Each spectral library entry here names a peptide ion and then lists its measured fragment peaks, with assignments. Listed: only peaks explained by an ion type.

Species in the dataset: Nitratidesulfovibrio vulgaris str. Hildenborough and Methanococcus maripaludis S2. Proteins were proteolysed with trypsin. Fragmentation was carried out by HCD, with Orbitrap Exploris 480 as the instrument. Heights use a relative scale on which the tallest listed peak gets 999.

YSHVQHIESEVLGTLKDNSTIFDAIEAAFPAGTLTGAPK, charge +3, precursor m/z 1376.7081
129.102	128	y1-18
244.166	372	y2
372.226	111	y4
388.165	215	b3
473.274	132	y5
487.229	202	b4
615.288	160	b5
744.425	108	y8
752.343	176	b6
865.431	178	b7
912.517	999	y10
968.993	144	b17(2+)
994.482	168	b8
1059.588	434	y11
1130.624	284	y12
1176.584	107	b21(2+)
1177.095	293	b21(2+) isotope
1201.658	287	y13
1210.548	115	b10
1309.611	193	b11
1330.703	336	y14
1334.666	86	b24-17(2+)
1343.177	110	b24(2+)
1343.674	310	b24(2+) isotope
1371.030	180	p-17(3+)
1399.719	165	b25(2+)
1400.212	414	b25(2+) isotope
1422.704	239	b12
1443.803	154	y15
1464.230	140	b26(2+)
1464.736	303	b26(2+) isotope
1499.748	114	b27(2+)
1500.248	282	b27(2+) isotope
1514.813	121	y16
1535.269	106	b28(2+)
1535.771	360	b28(2+) isotope
1608.785	88	b29(2+)
1776.917	82	y18
1777.923	108	y18 isotope
Match confidence: 99%

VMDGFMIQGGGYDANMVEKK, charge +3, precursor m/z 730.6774
101.071	90	imm. Q
104.053	184	imm. M
120.081	242	imm. F
129.103	149	y1-18
136.076	144	imm. Y
147.114	81	y1
203.122	999	a2
205.098	58	internal GF
231.117	205	b2
242.151	78	internal IQ
247.076	58	internal MD
275.209	127	y2
304.099	64	internal MDG
320.125	546	internal DGF
336.139	122	internal GFM
346.144	82	b3
386.242	55	y3-18
404.252	118	y3
451.166	418	internal MDGF
503.319	113	y4
550.233	73	b5
634.367	74	y5
634.802	148	y12(2+)
689.825	162	y13-18(2+)
690.322	363	y13-17(2+)
698.831	173	y13(2+)
748.414	74	y6
755.376	218	y14(2+)
819.442	206	y7
820.898	172	y15(2+)
922.946	122	y17(2+)
934.473	173	y8
980.456	268	y18(2+)
1045.978	96	y19(2+)
1097.528	55	y9
1154.561	94	y10
1211.580	187	y11
1268.599	734	y12
1379.635	235	y13-17
1396.657	282	y13
1509.739	101	y14
Match confidence: 99%

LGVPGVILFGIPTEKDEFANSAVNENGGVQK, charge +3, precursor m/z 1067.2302
120.081	220	imm. F
129.103	552	y1-18
155.081	325	internal PG
171.114	243	b2
254.151	999	internal GVP
339.240	465	a4
367.235	984	b4
424.256	340	b5
431.265	275	y4
480.322	663	internal PGVIL
488.285	309	y5
495.332	190	a6
523.325	400	b6
602.325	329	y6
636.409	228	b7
731.369	194	y7
845.413	897	y8
944.483	608	y9
977.499	340	y28(3+)
977.840	680	y28(3+) isotope
1015.516	491	y10
1102.552	565	y11
1124.051	215	y21(2+)
1152.567	983	y22(2+)
1216.607	519	y12
1217.590	526	y23-17(2+)
1226.091	970	y23(2+)
1282.646	883	y24(2+)
1287.632	430	y13
1339.188	518	y25(2+)
1339.682	981	y25(2+) isotope
1465.756	654	y28(2+)
Match confidence: 99%

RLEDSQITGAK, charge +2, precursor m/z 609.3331
129.103	999	y1-18
130.087	397	y1-17
147.113	831	y1
200.141	110	y2-18
218.151	286	y2
230.115	106	internal TGA
275.173	440	y3
376.220	538	y4
463.244	172	b8-18(2+)
472.250	139	b8(2+)
491.756	132	b9-18(2+)
497.241	139	b4-17
514.265	589	b4
600.330	537	p-18(2+)
600.818	735	p-17(2+)
704.399	310	y7
711.350	128	b6-18
729.355	796	b6
814.447	405	a7
842.441	504	b7
915.500	222	a8
943.487	332	b8
1000.508	444	b9
1043.552	290	a10
1071.548	526	b10
Match confidence: 99%